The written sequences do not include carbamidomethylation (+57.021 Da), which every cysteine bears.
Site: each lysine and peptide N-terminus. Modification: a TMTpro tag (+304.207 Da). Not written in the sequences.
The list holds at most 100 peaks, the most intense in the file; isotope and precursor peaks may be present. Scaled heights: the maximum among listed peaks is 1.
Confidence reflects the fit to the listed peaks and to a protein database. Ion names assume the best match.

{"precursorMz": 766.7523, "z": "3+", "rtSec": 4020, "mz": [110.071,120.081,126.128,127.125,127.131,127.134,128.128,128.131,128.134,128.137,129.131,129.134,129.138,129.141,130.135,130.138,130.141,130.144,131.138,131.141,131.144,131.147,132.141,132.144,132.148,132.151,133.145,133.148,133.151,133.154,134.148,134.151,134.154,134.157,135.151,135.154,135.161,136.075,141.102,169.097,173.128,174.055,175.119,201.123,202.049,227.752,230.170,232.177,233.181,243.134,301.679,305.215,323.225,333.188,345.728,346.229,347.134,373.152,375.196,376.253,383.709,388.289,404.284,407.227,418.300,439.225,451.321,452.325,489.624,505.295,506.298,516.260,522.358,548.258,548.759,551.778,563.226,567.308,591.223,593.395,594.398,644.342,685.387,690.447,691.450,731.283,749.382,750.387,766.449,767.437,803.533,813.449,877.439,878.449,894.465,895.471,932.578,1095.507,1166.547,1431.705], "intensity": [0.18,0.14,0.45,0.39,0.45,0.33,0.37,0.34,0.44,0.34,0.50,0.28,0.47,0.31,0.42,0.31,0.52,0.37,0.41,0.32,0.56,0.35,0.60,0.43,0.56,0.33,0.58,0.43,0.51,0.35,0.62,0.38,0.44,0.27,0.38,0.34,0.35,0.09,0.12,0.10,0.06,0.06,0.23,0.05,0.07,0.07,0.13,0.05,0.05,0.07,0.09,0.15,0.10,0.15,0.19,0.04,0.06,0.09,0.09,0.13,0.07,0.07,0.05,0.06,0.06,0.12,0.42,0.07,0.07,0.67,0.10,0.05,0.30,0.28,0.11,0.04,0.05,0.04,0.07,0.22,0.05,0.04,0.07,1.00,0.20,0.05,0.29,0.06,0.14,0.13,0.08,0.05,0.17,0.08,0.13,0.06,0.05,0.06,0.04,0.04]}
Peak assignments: 451.32 (y(1) +K) | 522.36 (y(2) +A) | 593.40 (y(3) +A) | 690.45 (y(4) +P) | 345.73 (y(4)^2+) | 803.53 (y(5) +L) | 932.58 (y(6) +E) | 376.25 (b(1) +A) | 505.30 (b(2) +E) | 749.38 (b(4) +PM[Oxidation]) | 877.44 (b(5) +Q) | 1095.51 (b(6) +W[Dioxidation]) | 1166.55 (b(7) +A) | 685.39 (b(4)-64) | 813.45 (b(5)-64) | 1431.71 (b(10)-64) | 141.10 (PA-28 internal) | 169.10 (PA internal) | 173.13 (SL-28 internal) | 201.12 (SL internal) | 243.13 (LE internal) | 347.13 (QW[Dioxidation] internal) | 373.15 (PM[Oxidation]Q internal) | 591.22 (PM[Oxidation]QW[Dioxidation] internal) | 305.22 (whole tag) | 126.13 (reporter ion) | 127.13 (reporter ion) | 127.13 (reporter ion) | 127.13 (reporter ion) | 128.13 (reporter ion) | 128.13 (reporter ion) | 128.13 (reporter ion) | 128.14 (reporter ion) | 129.13 (reporter ion) | 129.13 (reporter ion) | 129.14 (reporter ion) | 129.14 (reporter ion) | 130.14 (reporter ion) | 130.14 (reporter ion) | 130.14 (reporter ion) | 130.14 (reporter ion) | 131.14 (reporter ion) | 131.14 (reporter ion) | 131.14 (reporter ion) | 131.15 (reporter ion) | 132.14 (reporter ion) | 132.14 (reporter ion) | 132.15 (reporter ion) | 132.15 (reporter ion) | 133.15 (reporter ion) | 133.15 (reporter ion) | 133.15 (reporter ion) | 133.15 (reporter ion) | 134.15 (reporter ion) | 134.15 (reporter ion) | 134.15 (reporter ion) | 134.16 (reporter ion) | 135.15 (reporter ion) | 135.15 (reporter ion) | 135.16 (reporter ion) | 346.23 (y(4)^2+ isotope) | 452.33 (y(1) isotope) | 506.30 (b(2) isotope) | 594.40 (y(3) isotope) | 691.45 (y(4) isotope) | 750.39 (b(4) isotope) | 878.45 (b(5) isotope)
Best match: AEPM[Oxidation]QW[Dioxidation]ASLELPAAK
Reliability: 0.90
Calculated mass: 2297.2223 Da; Precursor mass error: +5.6 ppm; Intensity explained: 86%; From protein: Cysteine and histidine-rich domain-containing protein 1 (CHORDC1, Q9UHD1); Position in protein: 307-321; Measured neutral mass: 2297.235 Da

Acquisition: Species of origin: Homo sapiens. Sample conditions: material: cells. The digest was prepared with trypsin. MS/MS fragmentation: HCD.